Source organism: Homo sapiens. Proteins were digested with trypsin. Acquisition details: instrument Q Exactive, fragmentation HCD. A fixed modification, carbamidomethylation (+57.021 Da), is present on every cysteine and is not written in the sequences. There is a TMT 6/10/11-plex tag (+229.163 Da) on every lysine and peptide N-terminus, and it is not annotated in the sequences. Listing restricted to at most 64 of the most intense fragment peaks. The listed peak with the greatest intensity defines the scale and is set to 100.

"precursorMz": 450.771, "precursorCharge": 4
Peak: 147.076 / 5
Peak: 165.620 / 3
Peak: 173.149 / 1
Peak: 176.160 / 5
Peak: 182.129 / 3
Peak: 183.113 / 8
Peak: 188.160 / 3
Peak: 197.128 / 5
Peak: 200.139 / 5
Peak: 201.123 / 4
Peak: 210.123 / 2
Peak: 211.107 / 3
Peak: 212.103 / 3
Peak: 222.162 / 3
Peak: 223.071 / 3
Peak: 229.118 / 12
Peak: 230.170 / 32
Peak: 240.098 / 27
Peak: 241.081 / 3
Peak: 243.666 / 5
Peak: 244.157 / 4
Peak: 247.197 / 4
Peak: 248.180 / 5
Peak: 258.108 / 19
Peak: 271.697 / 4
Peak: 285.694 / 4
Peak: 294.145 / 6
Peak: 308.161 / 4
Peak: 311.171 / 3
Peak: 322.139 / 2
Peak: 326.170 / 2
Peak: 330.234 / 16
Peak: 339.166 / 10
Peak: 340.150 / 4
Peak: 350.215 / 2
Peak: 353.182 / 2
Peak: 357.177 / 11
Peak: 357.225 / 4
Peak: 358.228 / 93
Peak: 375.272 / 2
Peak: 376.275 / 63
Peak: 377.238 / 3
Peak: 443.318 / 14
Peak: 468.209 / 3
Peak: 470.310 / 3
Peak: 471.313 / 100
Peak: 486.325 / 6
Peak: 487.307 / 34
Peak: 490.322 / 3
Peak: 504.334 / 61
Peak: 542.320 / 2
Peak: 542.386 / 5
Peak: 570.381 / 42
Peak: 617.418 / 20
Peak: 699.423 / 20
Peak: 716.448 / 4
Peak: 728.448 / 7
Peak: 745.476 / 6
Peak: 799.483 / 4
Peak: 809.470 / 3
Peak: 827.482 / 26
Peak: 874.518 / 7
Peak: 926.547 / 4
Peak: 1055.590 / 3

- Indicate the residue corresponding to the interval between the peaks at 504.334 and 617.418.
  The distance between the peaks is 113.084, which fits the residue mass of leucine or isoleucine (L/I), 113.084.

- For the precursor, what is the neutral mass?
  1799.055 Da = 4 × (m/z − 1.00728).

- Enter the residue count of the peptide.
  Residue count: 11.

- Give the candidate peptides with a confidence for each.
  QLVEQVEQIQK
Match probability: 99%

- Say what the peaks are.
  471.313 is b2, 358.228 is b1, 376.275 is y1, 504.334 is y2, 570.381 is b3, 230.170 is tag ion, 240.098 is int. EQ-H2O, 827.482 is b5, 699.423 is b4, 617.418 is y3, 258.108 is int. EQ, 330.234 is a1, 443.318 is a2, 229.118 is int. VE, 357.177 is int. VEQ, 339.166 is int. VEQ-H2O, 874.518 is y5, 728.448 is y4-NH3, 745.476 is y4, 486.325 is y2-H2O, 542.386 is a3, 201.123 is int. VE-CO, 926.547 is b6, 799.483 is a5, 244.157 is y2-NH3++, 1055.590 is b7, 211.107 is int. VE-H2O, 809.470 is b5-H2O, 542.320 is y7-H2O++

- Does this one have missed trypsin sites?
  Missed sites: 0.

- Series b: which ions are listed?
  b1, b2, b3, b4, b5, b6 and b7.

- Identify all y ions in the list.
  y1, y2, y3, y4 and y5.